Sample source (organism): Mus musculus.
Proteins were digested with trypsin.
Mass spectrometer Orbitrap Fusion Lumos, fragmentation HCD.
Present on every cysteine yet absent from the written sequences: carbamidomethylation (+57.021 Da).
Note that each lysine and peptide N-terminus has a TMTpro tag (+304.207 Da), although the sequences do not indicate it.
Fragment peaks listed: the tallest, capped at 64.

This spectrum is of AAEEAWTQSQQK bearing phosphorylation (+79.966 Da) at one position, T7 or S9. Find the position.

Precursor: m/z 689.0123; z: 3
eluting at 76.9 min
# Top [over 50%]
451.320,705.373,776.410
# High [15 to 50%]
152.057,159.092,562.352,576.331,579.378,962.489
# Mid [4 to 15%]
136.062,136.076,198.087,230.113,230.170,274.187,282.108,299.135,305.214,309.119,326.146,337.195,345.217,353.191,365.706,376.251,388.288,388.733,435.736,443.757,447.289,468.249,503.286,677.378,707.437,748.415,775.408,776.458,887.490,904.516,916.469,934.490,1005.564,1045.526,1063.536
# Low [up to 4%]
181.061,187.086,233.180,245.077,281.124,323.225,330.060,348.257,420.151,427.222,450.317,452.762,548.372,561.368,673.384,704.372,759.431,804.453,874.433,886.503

The modification is placed on S9, which gives AAEEAWTQS(ph)QQK. The modification must be on S9, not on T7, to fit y4 at 874.433 and b7 at 1063.536.

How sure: 0.99
Annotation: 451.32 y1, 579.38 y2, 707.44 y3, 874.43 y4, 376.25 b1, 447.29 b2, 576.33 b3, 705.37 b4, 776.41 b5, 962.49 b6, 1063.54 b7, 561.37 y2-H2O, 562.35 y2-NH3, 776.46 y4-H3PO4, 388.73 y4-H3PO4++, 904.52 y5-H3PO4, 452.76 y5-H3PO4++, 1005.56 y6-H3PO4, 503.29 y6-H3PO4++, 1045.53 b7-H2O, 348.26 a1, 677.38 a4, 748.42 a5, 934.49 a6, 230.11 int(TQ), 159.09 W immonium, 305.21 cleaved tag